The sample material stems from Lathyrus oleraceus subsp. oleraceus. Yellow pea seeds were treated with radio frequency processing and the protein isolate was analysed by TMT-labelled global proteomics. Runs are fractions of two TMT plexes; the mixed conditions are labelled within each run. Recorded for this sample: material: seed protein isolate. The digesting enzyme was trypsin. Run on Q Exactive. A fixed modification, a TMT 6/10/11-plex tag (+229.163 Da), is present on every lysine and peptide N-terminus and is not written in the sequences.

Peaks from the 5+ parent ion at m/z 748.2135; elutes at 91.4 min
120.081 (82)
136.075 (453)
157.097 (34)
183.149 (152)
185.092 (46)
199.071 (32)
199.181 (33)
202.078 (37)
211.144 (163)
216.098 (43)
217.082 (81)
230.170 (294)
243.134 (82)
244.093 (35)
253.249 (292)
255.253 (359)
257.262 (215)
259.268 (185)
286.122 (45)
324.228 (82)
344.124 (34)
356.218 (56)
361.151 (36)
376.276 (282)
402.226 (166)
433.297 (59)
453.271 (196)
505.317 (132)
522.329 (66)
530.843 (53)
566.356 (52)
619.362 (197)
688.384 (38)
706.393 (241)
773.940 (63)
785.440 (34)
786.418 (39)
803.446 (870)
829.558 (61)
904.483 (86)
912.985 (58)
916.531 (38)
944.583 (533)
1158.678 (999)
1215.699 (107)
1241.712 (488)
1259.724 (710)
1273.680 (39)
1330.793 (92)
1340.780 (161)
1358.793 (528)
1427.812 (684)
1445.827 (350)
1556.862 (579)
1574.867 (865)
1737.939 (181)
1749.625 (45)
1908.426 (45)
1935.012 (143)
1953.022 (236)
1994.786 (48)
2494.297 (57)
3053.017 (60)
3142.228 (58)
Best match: KIEDVDTVSEYSQPLLELMATIPSNEK, probability 0.99
Calculated mass: 3736.0101 Da
Error: +5.6 ppm
Explained intensity: 84%
From protein: (S)-hydroxynitrile lyase (KIW84_042723, A0A9D4XFZ5)
Protein positions: 53-79
Taxon: Pisum sativum
Annotation:
  136.075 imm(Y)
  157.097 int(PS-CO)
  183.149 int(PL-CO)
  185.092 int(PS)
  199.071 int(DT-H2O)
  211.144 int(PL)
  216.098 int(SQ)
  217.082 int(DT)
  230.170 whole tag
  243.134 int(IE)
  244.093 int(NE)
  324.228 int(PLL)
  356.218 int(LLE)
  376.276 y(1)
  402.226 y(5)++
  453.271 int(PLLE)
  505.317 y(2)
  522.329 b(5)++
  566.356 int(PLLEL)
  619.362 y(3)
  688.384 y(4)-H2O
  706.393 y(4)
  785.440 y(5)-H2O
  786.418 y(5)-NH3
  803.446 y(5)
  829.558 b(3)
  912.985 b(12)++
  916.531 y(6)
  944.583 b(4)
  1158.678 b(6)
  1241.712 b(7)-H2O
  1259.724 b(7)
  1330.793 a(8)
  1340.780 b(8)-H2O
  1358.793 b(8)
  1427.812 b(9)-H2O
  1445.827 b(9)
  1556.862 b(10)-H2O
  1574.867 b(10)
  1737.939 b(11)
  1935.012 b(13)-H2O
  1953.022 b(13)